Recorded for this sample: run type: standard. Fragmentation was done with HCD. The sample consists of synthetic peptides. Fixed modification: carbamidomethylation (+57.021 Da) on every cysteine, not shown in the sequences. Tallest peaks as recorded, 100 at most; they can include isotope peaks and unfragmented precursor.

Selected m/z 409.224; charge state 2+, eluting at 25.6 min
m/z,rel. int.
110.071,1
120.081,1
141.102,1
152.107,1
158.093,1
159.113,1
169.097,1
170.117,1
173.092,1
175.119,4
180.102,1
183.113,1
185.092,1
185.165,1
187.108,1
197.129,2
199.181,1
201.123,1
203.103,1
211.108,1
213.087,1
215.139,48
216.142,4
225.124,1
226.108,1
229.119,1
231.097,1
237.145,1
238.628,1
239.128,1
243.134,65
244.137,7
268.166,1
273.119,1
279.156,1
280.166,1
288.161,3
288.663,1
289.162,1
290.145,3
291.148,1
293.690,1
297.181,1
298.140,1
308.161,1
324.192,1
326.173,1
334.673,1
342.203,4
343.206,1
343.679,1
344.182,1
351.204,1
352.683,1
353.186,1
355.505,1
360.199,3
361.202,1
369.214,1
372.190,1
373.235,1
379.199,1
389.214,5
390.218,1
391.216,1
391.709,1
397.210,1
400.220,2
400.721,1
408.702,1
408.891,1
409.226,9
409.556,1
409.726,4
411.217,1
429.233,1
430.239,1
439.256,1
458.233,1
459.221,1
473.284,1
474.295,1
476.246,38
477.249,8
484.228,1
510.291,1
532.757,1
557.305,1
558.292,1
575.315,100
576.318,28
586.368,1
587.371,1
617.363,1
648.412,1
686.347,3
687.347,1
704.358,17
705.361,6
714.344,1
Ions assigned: y1 175.119; y2 290.145; y3 389.214; y4 476.246; y4^2 238.628; y5 575.315; y5^2 288.161; y6 704.358; y6^2 352.683; b2 243.134; b3 342.203; b4 429.233; y1-NH3 158.093; y2-NH3 273.119; y3-NH3 372.190; y4-H2O 458.233; y4-NH3 459.221; y5-H2O 557.305; y5-NH3 558.292; y5-H2O^2 279.156; y6-H2O 686.347; y6-H2O^2 343.679; b2-H2O 225.124; b3-H2O 324.192; b5-H2O 510.291; a2 215.139; precursor-H2O^2 400.220; precursor^2 409.226; int(VS-CO) 159.113; int(VS-H2O) 169.097; int(VS) 187.108; int(EV-CO) 201.123; int(EV-H2O) 211.108; int(EV) 229.119; a2 M+1 216.142; y4^2 M+1 239.128; b2 M+1 244.137; y5^2 M+1 288.663; y2 M+1 291.148; b3 M+1 343.206; y6-H2O^2 M+1 344.182; y6^2 M+1 353.186; y3 M+1 390.218; precursor-H2O^2 M+1 400.721; precursor^2 M+1 409.726; b4 M+1 430.239; y4 M+1 477.249; y5 M+1 576.318; y6-H2O M+1 687.347; y6 M+1 705.361
Rank 1: LEVSVDR
Posterior probability: 0.99
Mods: none
Molecular formula: C34H60N10O13
Theoretical neutral mass: 816.4341 Da
Share of listed intensity explained: 95%
Backbone bonds with an ion: 6 of 6